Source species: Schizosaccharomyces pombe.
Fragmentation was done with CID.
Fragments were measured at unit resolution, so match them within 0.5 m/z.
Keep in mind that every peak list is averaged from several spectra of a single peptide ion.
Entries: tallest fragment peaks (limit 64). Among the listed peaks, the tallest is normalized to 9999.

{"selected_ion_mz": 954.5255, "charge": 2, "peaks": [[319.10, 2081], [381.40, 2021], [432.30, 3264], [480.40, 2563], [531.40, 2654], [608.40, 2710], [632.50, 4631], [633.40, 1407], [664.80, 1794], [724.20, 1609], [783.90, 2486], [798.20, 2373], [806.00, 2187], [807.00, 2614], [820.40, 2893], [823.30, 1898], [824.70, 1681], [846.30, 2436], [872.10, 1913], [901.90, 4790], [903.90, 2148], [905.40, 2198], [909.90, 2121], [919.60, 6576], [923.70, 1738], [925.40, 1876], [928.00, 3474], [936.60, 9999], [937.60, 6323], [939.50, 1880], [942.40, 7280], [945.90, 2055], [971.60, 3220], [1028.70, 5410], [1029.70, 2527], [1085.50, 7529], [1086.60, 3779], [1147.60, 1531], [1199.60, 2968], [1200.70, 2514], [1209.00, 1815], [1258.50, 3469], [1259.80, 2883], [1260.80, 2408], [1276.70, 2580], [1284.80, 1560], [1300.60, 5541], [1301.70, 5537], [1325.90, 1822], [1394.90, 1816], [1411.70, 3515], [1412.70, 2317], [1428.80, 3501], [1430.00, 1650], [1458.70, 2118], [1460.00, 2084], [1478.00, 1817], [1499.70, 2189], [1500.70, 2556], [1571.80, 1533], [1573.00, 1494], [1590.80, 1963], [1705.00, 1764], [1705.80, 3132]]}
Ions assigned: {"y3": 319.10, "a4": 381.40, "y4": 432.30, "b5": 480.40, "y5": 531.40, "b6": 608.40, "y6": 632.50, "y6 isotope": 633.40, "y16²⁺": 807.00, "b10-H2O": 919.60, "precursor-H2O²⁺": 945.90, "y9": 971.60, "y10": 1028.70, "y10 isotope": 1029.70, "y11": 1085.50, "y11 isotope": 1086.60, "b12": 1147.60, "y12": 1199.60, "y12 isotope": 1200.70, "b13-NH3": 1259.80, "b13-NH3 isotope": 1260.80, "b13": 1276.70, "y13": 1300.60, "y13 isotope": 1301.70, "y14": 1428.80, "y14 isotope": 1430.00, "y15": 1499.70, "y15 isotope": 1500.70, "b17": 1705.00}
Candidate peptides:
  VPVLAQTNGGPLETVIDGK | 0.99
Modifications: none | Bonds covered: 14 of 18 | Taxon: Schizosaccharomyces pombe | Residues the ladder does not order: V1-V3, P11-L12, G18-K19